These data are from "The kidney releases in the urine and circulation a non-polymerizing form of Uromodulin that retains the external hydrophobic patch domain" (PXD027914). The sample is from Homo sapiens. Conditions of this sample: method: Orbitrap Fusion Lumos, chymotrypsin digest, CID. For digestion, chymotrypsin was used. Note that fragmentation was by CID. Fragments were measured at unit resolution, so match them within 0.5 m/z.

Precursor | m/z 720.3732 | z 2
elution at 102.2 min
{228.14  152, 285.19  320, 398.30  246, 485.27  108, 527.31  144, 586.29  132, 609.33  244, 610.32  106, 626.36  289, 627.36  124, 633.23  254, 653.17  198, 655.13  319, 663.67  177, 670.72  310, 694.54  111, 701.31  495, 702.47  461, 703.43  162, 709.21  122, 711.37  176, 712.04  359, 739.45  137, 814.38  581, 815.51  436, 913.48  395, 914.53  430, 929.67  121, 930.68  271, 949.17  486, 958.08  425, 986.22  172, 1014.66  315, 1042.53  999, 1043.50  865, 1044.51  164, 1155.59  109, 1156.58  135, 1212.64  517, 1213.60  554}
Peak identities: 485.27: y4 | 586.29: y5 +T | 701.31: y6 +N(deam) | 814.38: y7 +I | 913.48: y8 +V | 1042.53: y9 +E | 1155.59: y10 +I | 1212.64: y11 +G | 663.67: y12^2+ +L | 228.14: b2 +NL | 285.19: b3 +G | 398.30: b4 +I | 527.31: b5 +E | 626.36: b6 +V | 739.45: b7 +I | 655.13: b12^2+ | 609.33: b6-NH3 | 711.37: p-H2O^2+ | 610.32: b6-NH3 isotope | 627.36: b6 isotope
Shortlist:
- NLGIEVIN(deam)TTDHL | secure, 99%
Molecular formula: C62H102N16O23
Calculated monoisotopic mass: 1438.7304 Da
Share of listed intensity explained: 48%
Cleavages seen: 10 of 12
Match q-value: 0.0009
Organism: Homo sapiens
Precursor neutral mass: 1438.732 Da